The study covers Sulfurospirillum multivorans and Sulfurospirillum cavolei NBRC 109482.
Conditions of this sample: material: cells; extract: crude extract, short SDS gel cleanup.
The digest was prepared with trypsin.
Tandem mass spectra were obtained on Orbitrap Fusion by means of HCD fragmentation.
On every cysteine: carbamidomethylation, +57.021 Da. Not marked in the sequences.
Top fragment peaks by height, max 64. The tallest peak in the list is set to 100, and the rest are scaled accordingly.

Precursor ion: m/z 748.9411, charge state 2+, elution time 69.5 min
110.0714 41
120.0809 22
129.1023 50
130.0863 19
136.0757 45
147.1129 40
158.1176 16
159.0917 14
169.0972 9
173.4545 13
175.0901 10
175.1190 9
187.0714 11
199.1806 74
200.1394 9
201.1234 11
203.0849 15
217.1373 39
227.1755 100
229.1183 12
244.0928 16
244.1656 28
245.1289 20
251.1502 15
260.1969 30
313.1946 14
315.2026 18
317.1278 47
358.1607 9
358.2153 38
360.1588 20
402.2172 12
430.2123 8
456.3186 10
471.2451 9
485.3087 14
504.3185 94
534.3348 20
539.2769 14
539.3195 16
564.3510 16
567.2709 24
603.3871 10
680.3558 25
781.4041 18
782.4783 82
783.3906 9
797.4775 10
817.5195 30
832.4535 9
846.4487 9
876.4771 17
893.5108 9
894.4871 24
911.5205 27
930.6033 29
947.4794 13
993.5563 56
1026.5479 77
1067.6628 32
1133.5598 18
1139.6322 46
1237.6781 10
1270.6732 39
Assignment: AMNIHLTLVPFIK (prob. 0.90)
Calculated monoisotopic mass: 1495.8585 Da
Precursor mass error: +6.1 ppm
Share of listed intensity explained: 42%
Bond coverage: 10 of 12
Organism: Sulfurospirillum multivorans
Observed mass: 1495.868 Da
Residues whose order the peaks leave open: A1-M2, P10-F11
What each peak is: 504.3185 (y4+), 993.5563 (b9+), 129.1023 (y1-H2O+), 317.1278 (b3+), 110.0714 (Imm-H), 147.1129 (y1+), 1067.6628 (y9+), 817.5195 (y7+), 260.1969 (y2+), 930.6033 (y8+), 680.3558 (b6+), 567.2709 (b5+), 894.4871 (b8+), 120.0809 (Imm-F), 534.3348 (y9++), 130.0863 (y1-NH3+), 781.4041 (b7+), 876.4771 (b8-H2O+), 203.0849 (b2+), 539.2769 (a5+), 402.2172 (a4+), 1237.6781 (b11+), 175.0901 (a2+), 603.3871 (y5+), 430.2123 (b4+)
Probable co-eluting peptide: LLMLDEPSLGLAPK [z=2] - 227.1755 (b2+), 244.1656 (y2+), 315.2026 (y3+), 358.2153 (b3+), 485.3087 (y5+), 782.4783 (y8+), 911.5205 (y9+), 1026.5479 (y10+), 1139.6322 (y11+), 1270.6732 (y12+)